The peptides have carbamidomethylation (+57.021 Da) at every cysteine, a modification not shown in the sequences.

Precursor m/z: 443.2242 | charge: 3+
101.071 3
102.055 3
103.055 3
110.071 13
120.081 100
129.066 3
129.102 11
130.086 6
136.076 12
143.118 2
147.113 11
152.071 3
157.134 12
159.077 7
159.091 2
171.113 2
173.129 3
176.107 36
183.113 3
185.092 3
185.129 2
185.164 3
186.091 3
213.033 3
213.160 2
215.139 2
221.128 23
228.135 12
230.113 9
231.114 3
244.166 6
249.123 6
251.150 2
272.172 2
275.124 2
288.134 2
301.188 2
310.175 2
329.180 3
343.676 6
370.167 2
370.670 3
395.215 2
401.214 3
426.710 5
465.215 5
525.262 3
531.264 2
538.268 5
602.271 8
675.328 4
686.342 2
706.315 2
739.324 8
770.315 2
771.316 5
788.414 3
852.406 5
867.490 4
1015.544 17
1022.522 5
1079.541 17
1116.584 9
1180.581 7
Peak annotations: y_1 147.113 | y_4 465.215 | y_5 602.271 | y_6 739.324 | y_6(2+) 370.167 | y_7 852.406 | y_7(2+) 426.710 | y_9 1022.522 | y_10 1079.541 | y_11 1180.581 | b_2 249.123 | y_1-H2O 129.102 | y_1-NH3 130.086 | y_4-CH4SO 401.214 | y_6-CH4SO 675.328 | y_7-CH4SO 788.414 | y_10-CH4SO 1015.544 | y_11-CH4SO 1116.584 | b_2-H2O 231.114 | b_3-H2O 288.134 | a_2 221.128 | internal-GA-CO 101.071 | internal-GA 129.066 | internal-AV-CO 143.118 | internal-TG 159.077 | internal-AV 171.113 | internal-VL-CO 185.164 | internal-VL 213.160 | internal-GAV 228.135 | internal-TGA 230.113 | internal-LH 251.150 | internal-HH 275.124 | internal-TGAV 329.180 | imm H 110.071 | imm F 120.081
Sequence: FTGAVLHHGNM[Oxidation]K
Reliability: confident
Calculated mass: 1326.6503 Da | Error: +0.4 ppm | Intensity explained: 70% | Bonds covered: 8 of 11 | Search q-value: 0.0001 | Precursor neutral mass: 1326.651 Da | Order taken from the database: A4-V5, G9-M11

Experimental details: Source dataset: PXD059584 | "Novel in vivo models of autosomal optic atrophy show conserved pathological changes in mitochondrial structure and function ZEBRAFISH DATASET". The sample is from Danio rerio. Sample details: material: larval heads. Cleaved with trypsin. Acquisition was done on Q Exactive. The software merged each recognised isotope cluster into one peak at charge 1.